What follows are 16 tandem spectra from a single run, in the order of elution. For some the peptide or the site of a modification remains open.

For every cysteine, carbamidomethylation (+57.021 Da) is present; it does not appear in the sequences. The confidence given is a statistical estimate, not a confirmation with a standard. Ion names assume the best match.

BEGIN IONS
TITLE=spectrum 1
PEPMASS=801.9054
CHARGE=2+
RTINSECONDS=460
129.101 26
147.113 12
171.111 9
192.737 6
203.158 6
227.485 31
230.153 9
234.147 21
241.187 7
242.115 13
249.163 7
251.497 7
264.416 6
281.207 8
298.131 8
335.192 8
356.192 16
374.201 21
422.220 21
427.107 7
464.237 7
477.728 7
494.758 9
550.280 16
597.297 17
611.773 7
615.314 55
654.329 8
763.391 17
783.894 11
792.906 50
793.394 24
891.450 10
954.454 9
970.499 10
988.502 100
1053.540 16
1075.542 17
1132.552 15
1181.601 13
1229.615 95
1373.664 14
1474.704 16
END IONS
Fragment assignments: y11 = 988.50 | y14 = 1229.62 | b7 = 615.31 | precursor-H2O^2+ = 792.91 | y1-H2O = 129.10 | precursor-NH3^2+ = 793.39 | y2 = 234.15 | b4 = 374.20 | y4 = 422.22 | y8 = 763.39 | y12 = 1075.54 | b7-H2O = 597.30 | y5 = 550.28 | b4-H2O = 356.19 | b13 = 1053.54 | y17 = 1474.70 | y13 = 1132.55 | y16 = 1373.66 | b14 = 1181.60 | internal GSP = 242.12 | y1 = 147.11 | y10 = 891.45 | y11-H2O = 970.50 | b2 = 230.15 | b12 = 954.45 | y11^2+ = 494.76 | y3 = 335.19 | b12^2+ = 477.73
First choice: KTGSPGSPGAGGVQSTSK, 0.99

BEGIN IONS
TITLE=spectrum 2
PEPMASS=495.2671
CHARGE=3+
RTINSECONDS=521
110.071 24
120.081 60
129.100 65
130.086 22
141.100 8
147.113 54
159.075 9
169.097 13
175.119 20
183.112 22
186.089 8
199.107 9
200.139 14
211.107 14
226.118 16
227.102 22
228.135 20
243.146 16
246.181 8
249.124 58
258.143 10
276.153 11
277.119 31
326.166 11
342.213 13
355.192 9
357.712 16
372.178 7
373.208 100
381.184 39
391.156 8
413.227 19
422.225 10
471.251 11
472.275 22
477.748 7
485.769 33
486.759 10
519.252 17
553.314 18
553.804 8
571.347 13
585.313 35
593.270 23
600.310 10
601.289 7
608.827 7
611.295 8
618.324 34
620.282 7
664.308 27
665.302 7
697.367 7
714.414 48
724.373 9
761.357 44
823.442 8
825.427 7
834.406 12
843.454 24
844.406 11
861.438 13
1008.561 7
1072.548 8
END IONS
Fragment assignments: y1 = 147.11 | y10^2+ = 585.31 | b2-NH3 = 227.10 | y1-NH3 = 130.09 | y10-CH4SO^2+ = 553.31 | b2-H2O = 226.12 | y5 = 571.35 | y2 = 246.18 | b11-NH3^2+ = 611.30
First choice: KDAPPM[+15.9949]EKPEVVK, 0.90

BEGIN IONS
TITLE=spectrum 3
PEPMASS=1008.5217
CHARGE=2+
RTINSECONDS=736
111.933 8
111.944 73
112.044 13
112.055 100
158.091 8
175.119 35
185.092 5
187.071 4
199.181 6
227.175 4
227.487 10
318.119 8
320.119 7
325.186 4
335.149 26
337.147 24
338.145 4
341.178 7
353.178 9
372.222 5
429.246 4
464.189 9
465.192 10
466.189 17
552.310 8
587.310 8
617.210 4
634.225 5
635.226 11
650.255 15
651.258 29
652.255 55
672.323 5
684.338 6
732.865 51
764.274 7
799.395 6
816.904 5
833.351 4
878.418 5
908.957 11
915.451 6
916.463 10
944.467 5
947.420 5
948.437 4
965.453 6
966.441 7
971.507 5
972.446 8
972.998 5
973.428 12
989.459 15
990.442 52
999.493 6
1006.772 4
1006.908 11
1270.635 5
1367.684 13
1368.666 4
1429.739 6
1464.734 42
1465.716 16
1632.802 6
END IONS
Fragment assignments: y15^2+ = 732.87 | y15 = 1464.73 | y14 = 1367.68 | y19^2+ = 908.96 | internal PSPA = 353.18 | y6 = 587.31 | b6 = 552.31 | y14^2+ = 684.34 | y8 = 799.40 | b15 = 1429.74 | y17 = 1632.80 | precursor-H2O^2+ = 999.49 | y17^2+ = 816.90 | y13 = 1270.64 | y20^2+ = 973.00 | y3 = 372.22 | y4 = 429.25
First choice: AKPSPAPPPTTTAPDASGPQK, 0.99

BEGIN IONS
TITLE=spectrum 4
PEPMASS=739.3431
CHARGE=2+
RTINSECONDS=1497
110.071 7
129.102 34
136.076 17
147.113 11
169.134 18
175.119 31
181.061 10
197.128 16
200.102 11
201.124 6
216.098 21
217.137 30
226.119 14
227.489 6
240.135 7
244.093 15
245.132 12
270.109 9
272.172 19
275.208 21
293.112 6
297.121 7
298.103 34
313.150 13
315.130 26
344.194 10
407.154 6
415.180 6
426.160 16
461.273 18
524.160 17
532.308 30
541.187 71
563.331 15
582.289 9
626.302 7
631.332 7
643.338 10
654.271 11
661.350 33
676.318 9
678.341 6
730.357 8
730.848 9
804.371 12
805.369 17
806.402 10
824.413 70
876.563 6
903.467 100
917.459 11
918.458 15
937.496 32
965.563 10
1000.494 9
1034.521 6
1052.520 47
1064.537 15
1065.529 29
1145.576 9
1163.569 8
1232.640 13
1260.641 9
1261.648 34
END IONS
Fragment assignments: b5 = 541.19 | y7 = 824.41 | y9 = 1052.52 | b3 = 298.10 | y1-H2O = 129.10 | y6 = 661.35 | y8 = 937.50 | y5 = 532.31 | internal DAQ = 315.13 | y2 = 275.21 | internal QD-CO = 216.10 | y4 = 461.27 | imm. Y = 136.08 | b5-NH3 = 524.16 | b4 = 426.16 | internal QD = 244.09 | b6 = 654.27 | internal AQ = 200.10 | y1 = 147.11 | y7-H2O = 806.40 | y6-H2O = 643.34 | a3 = 270.11 | y9-H2O = 1034.52 | internal YE = 293.11
First choice: [-17.0265]-QDAQDLYEAGEKK, 0.99

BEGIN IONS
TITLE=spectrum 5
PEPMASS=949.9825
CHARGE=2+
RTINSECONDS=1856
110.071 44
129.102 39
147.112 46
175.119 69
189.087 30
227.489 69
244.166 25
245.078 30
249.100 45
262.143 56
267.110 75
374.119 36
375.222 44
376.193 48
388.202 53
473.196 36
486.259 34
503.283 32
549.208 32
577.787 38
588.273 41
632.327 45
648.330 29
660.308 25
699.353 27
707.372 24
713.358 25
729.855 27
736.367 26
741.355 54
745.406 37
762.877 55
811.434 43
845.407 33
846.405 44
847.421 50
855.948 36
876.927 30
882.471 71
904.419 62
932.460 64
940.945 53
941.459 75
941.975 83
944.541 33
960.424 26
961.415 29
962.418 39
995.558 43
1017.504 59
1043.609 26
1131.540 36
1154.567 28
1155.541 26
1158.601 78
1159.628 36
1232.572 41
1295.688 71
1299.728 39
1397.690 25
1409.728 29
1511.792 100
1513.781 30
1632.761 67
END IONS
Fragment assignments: y9 = 1158.60 | precursor-NH3^2+ = 941.46 | y10 = 1295.69 | y7 = 882.47 | b8 = 904.42 | b9 = 1017.50 | y2 = 262.14 | b13^2+ = 762.88 | b7 = 741.36 | y14-NH3^2+ = 847.42 | y1 = 147.11 | y5 = 632.33 | y3 = 375.22 | imm. H = 110.07 | y8 = 995.56 | y1-H2O = 129.10 | b10^2+ = 577.79 | y6 = 745.41 | b5-H2O = 473.20 | y14^2+ = 855.95 | y4-NH3 = 486.26 | y4 = 503.28 | b15^2+ = 876.93 | b2 = 189.09 | y10^2+ = 648.33 | b10 = 1154.57 | a7 = 713.36
First choice: TSSNTLHYIHIEQLDK, 0.99

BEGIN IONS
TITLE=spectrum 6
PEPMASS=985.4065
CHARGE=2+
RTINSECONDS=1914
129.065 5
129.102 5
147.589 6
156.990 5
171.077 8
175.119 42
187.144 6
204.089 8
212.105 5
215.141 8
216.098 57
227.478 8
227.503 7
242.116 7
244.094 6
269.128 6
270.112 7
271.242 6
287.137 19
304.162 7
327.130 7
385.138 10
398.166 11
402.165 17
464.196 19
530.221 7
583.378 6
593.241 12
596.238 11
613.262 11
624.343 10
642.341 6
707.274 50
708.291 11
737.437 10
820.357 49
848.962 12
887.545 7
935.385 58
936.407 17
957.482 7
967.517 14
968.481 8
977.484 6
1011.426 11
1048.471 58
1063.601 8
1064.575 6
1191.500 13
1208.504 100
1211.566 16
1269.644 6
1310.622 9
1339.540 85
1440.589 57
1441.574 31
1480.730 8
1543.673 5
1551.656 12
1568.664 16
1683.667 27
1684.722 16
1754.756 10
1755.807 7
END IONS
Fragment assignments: y9 = 1208.50 | y10 = 1339.54 | y7 = 935.39 | y8 = 1048.47 | b2 = 216.10 | y11 = 1440.59 | y5 = 707.27 | y6 = 820.36 | y1 = 175.12 | y13 = 1683.67 | y3 = 464.20 | b3 = 287.14 | b4 = 402.17 | y12 = 1568.66 | y9-NH3 = 1191.50 | y4 = 593.24 | y9-NH3^2+ = 596.24 | b6-H2O = 613.26 | b4-NH3 = 385.14 | b5 = 530.22 | y2 = 304.16 | b3-NH3 = 270.11 | internal DQ = 244.09 | b3-H2O = 269.13
First choice: TNADQTMCLDINECER, 0.99

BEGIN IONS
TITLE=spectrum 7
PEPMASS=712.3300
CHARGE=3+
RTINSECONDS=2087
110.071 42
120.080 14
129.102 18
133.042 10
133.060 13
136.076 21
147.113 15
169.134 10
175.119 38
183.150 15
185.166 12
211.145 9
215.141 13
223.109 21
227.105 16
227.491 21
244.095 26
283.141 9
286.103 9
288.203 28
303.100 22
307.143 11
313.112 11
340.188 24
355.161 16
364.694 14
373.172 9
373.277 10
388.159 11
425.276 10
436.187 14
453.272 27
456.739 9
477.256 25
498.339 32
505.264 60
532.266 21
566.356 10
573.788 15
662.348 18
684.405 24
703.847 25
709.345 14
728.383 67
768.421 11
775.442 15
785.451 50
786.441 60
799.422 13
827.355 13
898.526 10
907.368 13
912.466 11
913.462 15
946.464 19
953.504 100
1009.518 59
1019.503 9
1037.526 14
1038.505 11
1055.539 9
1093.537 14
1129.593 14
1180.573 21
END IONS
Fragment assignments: imm. H = 110.07 | imm. Y = 136.08 | y5 = 662.35 | y1-H2O = 129.10 | y1 = 147.11 | y6 = 775.44 | b7 = 827.36 | imm. C(cam) = 133.04
First choice: NHCSTVQYGNAQIIECLK, 0.60

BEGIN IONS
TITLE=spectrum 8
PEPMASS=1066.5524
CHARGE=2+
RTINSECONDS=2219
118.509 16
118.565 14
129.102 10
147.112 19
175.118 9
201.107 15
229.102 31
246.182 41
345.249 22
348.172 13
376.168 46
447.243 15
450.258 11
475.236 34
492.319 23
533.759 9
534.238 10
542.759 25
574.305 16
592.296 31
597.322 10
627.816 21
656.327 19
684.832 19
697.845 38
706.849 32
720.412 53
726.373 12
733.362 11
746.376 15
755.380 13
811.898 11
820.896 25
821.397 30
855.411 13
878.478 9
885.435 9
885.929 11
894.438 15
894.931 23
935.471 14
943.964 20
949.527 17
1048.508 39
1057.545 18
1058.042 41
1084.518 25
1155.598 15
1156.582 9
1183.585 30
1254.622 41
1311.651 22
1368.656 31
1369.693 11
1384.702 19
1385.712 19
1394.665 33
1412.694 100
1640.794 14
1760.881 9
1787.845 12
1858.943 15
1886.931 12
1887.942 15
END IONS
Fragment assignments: b13 = 1412.69 | y6 = 720.41 | internal PMF = 376.17 | y2 = 246.18 | b11 = 1254.62 | precursor-NH3^2+ = 1058.04 | b13-H2O^2+ = 697.85 | internal PMFV = 475.24 | b13-H2O = 1394.67 | b13^2+ = 706.85 | b10^2+ = 592.30 | internal PM = 229.10 | b15^2+ M+1 = 821.40 | b10 = 1183.59 | b9^2+ = 542.76 | b9 = 1084.52 | b15^2+ = 820.90 | y4 = 492.32 | y3 = 345.25 | b12 = 1311.65 | b11^2+ = 627.82 | b17^2+ = 943.96 | a13 M+1 = 1385.71 | b12^2+ = 656.33 | a13 = 1384.70 | y1 = 147.11 | precursor-H2O^2+ = 1057.55 | y9 = 949.53 | internal PMFVV = 574.31 | b14-H2O^2+ = 746.38 | internal PM-CO = 201.11 | b17 M+1 = 1887.94 | b16^2+ = 894.44 | a10 = 1155.60 | b15 = 1640.79 | b14^2+ = 755.38 | b7 = 855.41 | b16 = 1787.85 | b6 = 726.37 | b17 = 1886.93 | b15-H2O^2+ = 811.90 | b4 = 450.26 | b16-NH3^2+ = 885.93 | y1-H2O = 129.10 | b5 = 597.32 | b9-H2O^2+ = 533.76 | b16-H2O^2+ = 885.44 | y8 = 878.48
First choice: RGHVFEETQVAGTPMFVVK, 0.99

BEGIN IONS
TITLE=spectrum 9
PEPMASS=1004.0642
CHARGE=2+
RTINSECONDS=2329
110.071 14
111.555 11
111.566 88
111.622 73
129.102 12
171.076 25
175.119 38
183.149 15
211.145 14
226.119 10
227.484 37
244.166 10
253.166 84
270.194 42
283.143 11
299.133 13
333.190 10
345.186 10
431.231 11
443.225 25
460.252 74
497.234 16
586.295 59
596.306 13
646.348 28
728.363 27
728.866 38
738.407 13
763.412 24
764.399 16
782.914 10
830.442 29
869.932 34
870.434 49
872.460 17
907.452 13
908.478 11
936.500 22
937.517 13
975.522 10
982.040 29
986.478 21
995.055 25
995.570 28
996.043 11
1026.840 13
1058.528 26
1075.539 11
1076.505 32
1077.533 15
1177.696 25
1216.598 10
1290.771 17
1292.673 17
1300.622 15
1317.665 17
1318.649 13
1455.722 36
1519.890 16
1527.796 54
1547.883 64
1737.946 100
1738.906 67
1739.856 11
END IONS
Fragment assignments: y16 = 1737.95 | b2-NH3 = 253.17 | y4 = 460.25 | b14 = 1547.88 | y14 = 1527.80 | b2 = 270.19 | y1 = 175.12 | y7 = 830.44 | precursor-NH3^2+ = 995.57 | y9 = 1058.53 | b11 = 1177.70 | y4-NH3 = 443.23 | precursor-H2O^2+ = 995.06 | y12 = 1317.67 | b12 = 1290.77 | y14^2+ = 764.40 | a14 = 1519.89 | internal PI-CO = 183.15 | y12-NH3 = 1300.62 | internal PI = 211.15 | b17-NH3^2+ = 908.48 | y11 = 1216.60 | y3-H2O = 345.19
First choice: LRPIPITASVEIQEPSTR, 0.99

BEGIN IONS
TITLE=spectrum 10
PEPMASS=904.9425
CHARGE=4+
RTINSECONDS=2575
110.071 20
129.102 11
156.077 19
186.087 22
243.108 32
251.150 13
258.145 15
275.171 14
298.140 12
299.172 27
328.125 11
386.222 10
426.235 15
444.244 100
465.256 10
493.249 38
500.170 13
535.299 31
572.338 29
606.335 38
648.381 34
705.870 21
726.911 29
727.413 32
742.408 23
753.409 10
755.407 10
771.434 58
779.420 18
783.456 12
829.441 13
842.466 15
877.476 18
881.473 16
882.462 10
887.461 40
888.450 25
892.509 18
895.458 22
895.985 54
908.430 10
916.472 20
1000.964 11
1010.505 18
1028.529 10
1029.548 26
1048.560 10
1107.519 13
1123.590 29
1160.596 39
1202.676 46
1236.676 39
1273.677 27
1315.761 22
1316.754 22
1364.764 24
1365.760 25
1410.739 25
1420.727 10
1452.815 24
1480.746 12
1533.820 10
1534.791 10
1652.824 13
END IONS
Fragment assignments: y7 = 771.43 | imm. H = 110.07 | y8 = 842.47 | b19^2+ = 1107.52 | b17^2+ = 1000.96 | y10 = 1028.53 | y7^2+ = 386.22 | b15^2+ = 908.43
First choice: KNHEEEMKEFSNQLAGQVNVEM[+15.9949]DAAPAVDLTR, 0.60
Probable co-eluting peptide: ANIVHLMLSSPEQIQK (2+), giving b2 = 186.09 | y2 = 275.17 | b3 = 299.17 | b5 = 535.30 | b6 = 648.38 | y6 = 742.41 | b7 = 779.42 | y7 = 829.44 | b8 = 892.51 | y8 = 916.47 | y10 = 1160.60 | y11 = 1273.68 | y12 = 1410.74 | b13 = 1420.73 | b14 = 1533.82

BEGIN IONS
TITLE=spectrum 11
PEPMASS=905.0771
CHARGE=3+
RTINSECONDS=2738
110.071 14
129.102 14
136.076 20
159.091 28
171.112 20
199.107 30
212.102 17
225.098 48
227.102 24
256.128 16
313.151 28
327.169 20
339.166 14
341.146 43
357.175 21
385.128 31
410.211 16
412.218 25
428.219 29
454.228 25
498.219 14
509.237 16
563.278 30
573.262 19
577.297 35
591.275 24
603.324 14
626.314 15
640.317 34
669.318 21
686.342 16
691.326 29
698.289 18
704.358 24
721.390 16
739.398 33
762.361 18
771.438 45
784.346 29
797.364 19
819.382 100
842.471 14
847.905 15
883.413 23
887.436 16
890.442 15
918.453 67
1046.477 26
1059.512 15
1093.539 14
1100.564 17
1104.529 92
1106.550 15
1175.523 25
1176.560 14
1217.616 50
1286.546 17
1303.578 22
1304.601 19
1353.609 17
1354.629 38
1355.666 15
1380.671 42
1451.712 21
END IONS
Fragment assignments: y7 = 784.35 | imm. W = 159.09 | y9 = 1046.48 | y10 = 1175.52 | y8 = 883.41 | y11 = 1303.58 | y6 = 669.32 | imm. Y = 136.08 | y11-NH3 = 1286.55 | imm. H = 110.07 | y1-H2O = 129.10
First choice: HGKPTDSTPATWMQEYVDYSNSAK, 0.90

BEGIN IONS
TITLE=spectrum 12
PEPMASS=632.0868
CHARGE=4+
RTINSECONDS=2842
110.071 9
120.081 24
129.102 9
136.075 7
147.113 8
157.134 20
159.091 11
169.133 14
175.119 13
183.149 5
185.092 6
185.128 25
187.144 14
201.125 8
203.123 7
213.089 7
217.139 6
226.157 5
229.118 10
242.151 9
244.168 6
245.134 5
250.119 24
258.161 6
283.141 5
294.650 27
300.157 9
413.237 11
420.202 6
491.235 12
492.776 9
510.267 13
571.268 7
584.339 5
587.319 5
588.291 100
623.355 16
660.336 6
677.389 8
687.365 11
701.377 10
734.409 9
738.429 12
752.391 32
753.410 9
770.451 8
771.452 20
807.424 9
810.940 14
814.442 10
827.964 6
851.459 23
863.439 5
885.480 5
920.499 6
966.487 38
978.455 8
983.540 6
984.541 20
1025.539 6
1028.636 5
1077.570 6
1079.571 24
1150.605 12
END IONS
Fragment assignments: y5 = 588.29 | y5^2+ = 294.65 | imm. F = 120.08 | b14^2+ = 810.94 | y1 = 175.12 | y4 = 491.24 | y6 = 687.37 | b7 = 814.44 | b6 = 701.38 | a2 = 203.12 | y5-NH3 = 571.27 | y3 = 420.20 | internal PAN = 283.14 | b5 = 587.32
First choice: VMDKLNLPKPQQIDFAVPANMR, 0.90

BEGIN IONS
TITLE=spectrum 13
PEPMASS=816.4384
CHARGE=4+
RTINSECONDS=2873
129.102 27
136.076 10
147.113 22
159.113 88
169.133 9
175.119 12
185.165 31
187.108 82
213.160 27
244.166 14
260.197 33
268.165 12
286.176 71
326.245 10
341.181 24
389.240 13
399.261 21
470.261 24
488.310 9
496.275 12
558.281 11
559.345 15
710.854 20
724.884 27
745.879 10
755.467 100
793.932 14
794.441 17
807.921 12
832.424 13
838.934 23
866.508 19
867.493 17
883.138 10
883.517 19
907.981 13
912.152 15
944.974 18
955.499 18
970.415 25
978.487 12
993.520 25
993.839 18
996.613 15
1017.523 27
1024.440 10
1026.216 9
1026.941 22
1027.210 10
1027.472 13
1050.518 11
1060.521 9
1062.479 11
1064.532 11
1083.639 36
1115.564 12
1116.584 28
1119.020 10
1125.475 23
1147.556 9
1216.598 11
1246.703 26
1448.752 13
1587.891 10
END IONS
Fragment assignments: y7 = 755.47 | a2 = 159.11 | b2 = 187.11 | b3 = 286.18 | y10 = 1083.64 | y2 = 260.20 | internal VL-CO = 185.17 | y1-H2O = 129.10 | internal VL = 213.16 | b14^2+ = 724.88 | y11 = 1246.70 | internal PDK = 341.18 | b16^2+ = 838.93 | y1 = 147.11 | b4 = 399.26 | y8 = 883.52 | y26^3+ = 955.50 | b18^2+ = 944.97 | y9 = 996.61 | y5 = 559.35 | y16^2+ = 907.98 | y3 = 389.24 | internal PVAVE = 496.28 | b3-H2O = 268.17 | imm. Y = 136.08 | y28^3+ = 1026.22 | y4 = 488.31
First choice: SVVLMSHLGRPDGVPMPDKYSLQPVAVELK, 0.99

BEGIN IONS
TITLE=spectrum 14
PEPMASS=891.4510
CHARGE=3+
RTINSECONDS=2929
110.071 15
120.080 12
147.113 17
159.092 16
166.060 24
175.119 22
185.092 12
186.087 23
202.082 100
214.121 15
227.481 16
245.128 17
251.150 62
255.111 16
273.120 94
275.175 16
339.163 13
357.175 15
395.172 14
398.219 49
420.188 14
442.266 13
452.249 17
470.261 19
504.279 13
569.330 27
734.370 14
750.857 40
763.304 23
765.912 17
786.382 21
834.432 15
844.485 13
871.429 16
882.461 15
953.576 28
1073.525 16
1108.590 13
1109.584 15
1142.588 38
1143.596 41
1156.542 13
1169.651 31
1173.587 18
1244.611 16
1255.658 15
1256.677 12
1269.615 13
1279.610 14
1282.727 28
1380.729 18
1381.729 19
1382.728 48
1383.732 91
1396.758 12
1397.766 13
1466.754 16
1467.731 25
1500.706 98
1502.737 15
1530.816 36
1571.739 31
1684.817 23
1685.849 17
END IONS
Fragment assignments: b2 = 202.08 | y14 = 1500.71 | b3 = 273.12 | y14^2+ = 750.86 | y15 = 1571.74 | internal PTGTIV = 569.33 | y16 = 1684.82 | y15^2+ = 786.38 | internal PTGTI = 470.26 | a3 = 245.13 | y1 = 147.11 | b3-H2O = 255.11 | y8 = 871.43 | imm. W = 159.09 | y10 = 1073.53 | internal PTGT = 357.18 | imm. H = 110.07 | y7 = 734.37 | b4 = 420.19 | imm. F = 120.08
First choice: NSAFPTGTIVLAPSGWTTHSISNGEK, 0.90

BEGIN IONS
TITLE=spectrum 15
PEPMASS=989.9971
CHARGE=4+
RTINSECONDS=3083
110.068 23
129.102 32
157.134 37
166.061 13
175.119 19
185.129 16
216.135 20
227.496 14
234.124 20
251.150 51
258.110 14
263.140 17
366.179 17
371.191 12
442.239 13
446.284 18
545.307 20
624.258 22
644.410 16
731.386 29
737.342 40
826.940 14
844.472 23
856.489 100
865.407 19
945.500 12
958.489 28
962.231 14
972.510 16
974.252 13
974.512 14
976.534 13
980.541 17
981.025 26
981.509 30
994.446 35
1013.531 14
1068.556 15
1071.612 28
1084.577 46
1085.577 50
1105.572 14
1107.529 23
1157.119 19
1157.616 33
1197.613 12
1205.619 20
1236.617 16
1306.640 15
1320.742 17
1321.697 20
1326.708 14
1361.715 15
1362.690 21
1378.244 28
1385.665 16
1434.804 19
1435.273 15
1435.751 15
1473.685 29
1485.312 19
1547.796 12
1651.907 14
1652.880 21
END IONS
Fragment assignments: y8 = 856.49 | b2 = 251.15 | b6 = 737.34 | b8 = 994.45 | y10 = 1071.61 | b9 = 1107.53 | b5 = 624.26 | b20^2+ = 1205.62 | y1 = 175.12 | b7 = 865.41 | b3 = 366.18 | y6 = 644.41 | y24^2+ = 1361.72 | b11 = 1306.64 | y19-NH3^2+ = 1068.56 | internal EIQ = 371.19 | b13 = 1547.80
First choice: LHDEEIQELQAQIQEQHVQIDM[+15.9949]DVSKPDLTAALR, 0.90

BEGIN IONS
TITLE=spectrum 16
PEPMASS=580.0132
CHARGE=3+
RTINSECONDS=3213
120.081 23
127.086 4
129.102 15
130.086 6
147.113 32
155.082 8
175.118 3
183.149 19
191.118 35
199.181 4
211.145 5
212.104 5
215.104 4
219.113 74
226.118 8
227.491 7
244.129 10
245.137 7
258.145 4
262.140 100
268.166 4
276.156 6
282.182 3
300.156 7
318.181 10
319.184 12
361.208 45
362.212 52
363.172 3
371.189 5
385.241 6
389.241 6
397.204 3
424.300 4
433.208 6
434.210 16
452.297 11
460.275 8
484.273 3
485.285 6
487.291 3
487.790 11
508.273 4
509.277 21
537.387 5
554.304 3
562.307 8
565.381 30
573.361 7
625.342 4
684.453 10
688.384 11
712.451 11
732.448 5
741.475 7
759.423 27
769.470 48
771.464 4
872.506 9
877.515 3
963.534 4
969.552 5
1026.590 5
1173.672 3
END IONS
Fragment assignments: b7 = 769.47 | y1 = 147.11 | b5 = 565.38 | y7 = 759.42 | imm. F = 120.08 | y1-H2O = 129.10 | b4 = 452.30 | y6 = 688.38 | b6 = 712.45 | internal LFG = 318.18 | a6 = 684.45 | y8 = 872.51 | y4 = 460.28 | a7 = 741.48 | internal IAD = 300.16 | y5 = 573.36 | y9^2+ = 485.29 | y3 = 389.24 | b7^2+ = 385.24 | y1-NH3 = 130.09 | y2 = 276.16 | y9 = 969.55 | y10 = 1026.59 | a5 = 537.39 | internal ADIA = 371.19 | y2-H2O = 258.15 | a4 = 424.30 | internal GPI = 268.17 | internal PIA = 282.18
First choice: RPVVLFGPIADIALEK, 0.99

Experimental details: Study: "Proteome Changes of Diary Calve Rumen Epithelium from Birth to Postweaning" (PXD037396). The sample comes from Bos taurus. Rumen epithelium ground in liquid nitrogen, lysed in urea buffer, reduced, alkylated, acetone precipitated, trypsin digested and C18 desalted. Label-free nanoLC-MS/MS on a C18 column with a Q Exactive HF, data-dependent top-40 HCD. Sample conditions: strain: Holstein; material: rumen epithelium. Proteolysis: trypsin. Mass spectrometer Q Exactive HF, fragmentation HCD.